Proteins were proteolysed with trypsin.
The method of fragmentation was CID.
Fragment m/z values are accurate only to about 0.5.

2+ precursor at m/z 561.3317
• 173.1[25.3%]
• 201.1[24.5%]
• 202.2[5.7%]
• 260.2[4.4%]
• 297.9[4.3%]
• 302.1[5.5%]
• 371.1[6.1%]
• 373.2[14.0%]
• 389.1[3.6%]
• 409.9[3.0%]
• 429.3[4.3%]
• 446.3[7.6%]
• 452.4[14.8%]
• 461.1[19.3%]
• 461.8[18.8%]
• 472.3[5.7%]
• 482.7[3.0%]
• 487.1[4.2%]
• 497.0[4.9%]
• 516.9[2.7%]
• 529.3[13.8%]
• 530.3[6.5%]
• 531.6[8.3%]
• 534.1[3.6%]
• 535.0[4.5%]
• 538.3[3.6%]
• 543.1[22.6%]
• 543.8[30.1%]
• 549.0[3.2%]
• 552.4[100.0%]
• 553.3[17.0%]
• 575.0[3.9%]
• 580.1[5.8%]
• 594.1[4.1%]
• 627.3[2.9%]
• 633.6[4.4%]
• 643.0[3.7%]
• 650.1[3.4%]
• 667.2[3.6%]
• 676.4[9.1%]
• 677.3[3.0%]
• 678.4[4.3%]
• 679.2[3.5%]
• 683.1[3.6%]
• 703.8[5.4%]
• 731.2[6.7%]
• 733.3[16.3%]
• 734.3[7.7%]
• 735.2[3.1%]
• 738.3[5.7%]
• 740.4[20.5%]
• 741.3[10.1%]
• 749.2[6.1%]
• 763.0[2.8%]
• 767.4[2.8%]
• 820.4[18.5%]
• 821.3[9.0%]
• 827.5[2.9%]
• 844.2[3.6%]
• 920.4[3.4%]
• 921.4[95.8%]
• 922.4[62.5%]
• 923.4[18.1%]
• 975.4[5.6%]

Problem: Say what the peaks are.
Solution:
y2 +LK	260.2
y3 +L	373.2
y4 +V	472.3
y5 +G	529.3
y6 +F	676.4
y7 +G	733.3
y8 +S	820.4
y9 +T	921.4
y9^2+	461.1
b2 +SI	201.1
b3 +T	302.1
b4 +S	389.1
b5 +G	446.3
b10	975.4
y9-H2O^2+	452.4
b4-H2O	371.1
a2	173.1
p-H2O^2+	552.4
y5 isotope	530.3
y6 isotope	677.3
y7 isotope	734.3
y8 isotope	821.3
y9 isotope	922.4

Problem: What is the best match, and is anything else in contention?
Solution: SITSGFGVLLK
Certainty: 0.99

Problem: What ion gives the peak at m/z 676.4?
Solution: Peak at m/z 676.4, assigned y6: the last 6 residues (FGVLLK), charge 1+.

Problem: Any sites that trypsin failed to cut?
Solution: It has none.